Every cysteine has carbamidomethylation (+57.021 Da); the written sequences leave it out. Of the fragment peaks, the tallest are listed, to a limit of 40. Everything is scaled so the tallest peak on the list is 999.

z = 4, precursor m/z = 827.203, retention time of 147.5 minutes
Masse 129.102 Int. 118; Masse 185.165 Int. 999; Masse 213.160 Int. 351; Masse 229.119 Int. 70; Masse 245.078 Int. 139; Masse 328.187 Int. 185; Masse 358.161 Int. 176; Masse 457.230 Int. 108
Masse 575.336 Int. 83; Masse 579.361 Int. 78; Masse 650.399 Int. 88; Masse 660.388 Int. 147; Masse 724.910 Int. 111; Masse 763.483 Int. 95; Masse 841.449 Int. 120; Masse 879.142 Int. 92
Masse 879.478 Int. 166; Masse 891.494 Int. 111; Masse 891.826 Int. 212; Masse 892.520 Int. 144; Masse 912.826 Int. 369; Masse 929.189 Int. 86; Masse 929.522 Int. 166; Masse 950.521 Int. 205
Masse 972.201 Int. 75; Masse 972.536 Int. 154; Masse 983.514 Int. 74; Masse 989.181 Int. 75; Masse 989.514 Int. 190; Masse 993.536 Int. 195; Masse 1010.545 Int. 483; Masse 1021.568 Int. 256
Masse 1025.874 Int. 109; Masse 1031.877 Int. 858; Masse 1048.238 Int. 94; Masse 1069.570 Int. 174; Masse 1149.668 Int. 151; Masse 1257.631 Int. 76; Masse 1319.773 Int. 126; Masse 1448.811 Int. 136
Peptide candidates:
1. VLDELTLARTDLEM[Oxidation]QIEGLKEELAYLRK (confidence 0.99)
Explained intensity: 76% | Source protein: Keratin, type I cytoskeletal 16 (KRT16, P08779) | Residues: 226-253 | Organism: Homo sapiens | Measured neutral mass: 3304.783 Da
Matched peaks: y4 at 579.361, y5 at 650.399, y6 at 763.483, y7 at 892.520, y8 at 1021.568, y9 at 1149.668, y9++ at 575.336, y11 at 1319.773, y11++ at 660.388, y12 at 1448.811, y12++ at 724.910, y16++ at 983.514, y21+++ at 841.449, y22+++ at 879.142, y23+++ at 912.826, y24+++ at 950.521, y25+++ at 993.536, y26+++ at 1031.877, y27+++ at 1069.570, b2 at 213.160, b3 at 328.187, b4 at 457.230, y1-H2O at 129.102, a2 at 185.165, internal LD at 229.119, internal DE at 245.078, internal LDE at 358.161, y22+++ M+1 at 879.478

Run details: The sample was taken from Homo sapiens. Recorded for this sample: material: stimulated saliva; extract: LysC and trypsin digest; method: nano-LC C18 reversed phase, Q Exactive HF, top12 DDA HCD. Digestion protease: trypsin. Tandem mass spectra were obtained by HCD.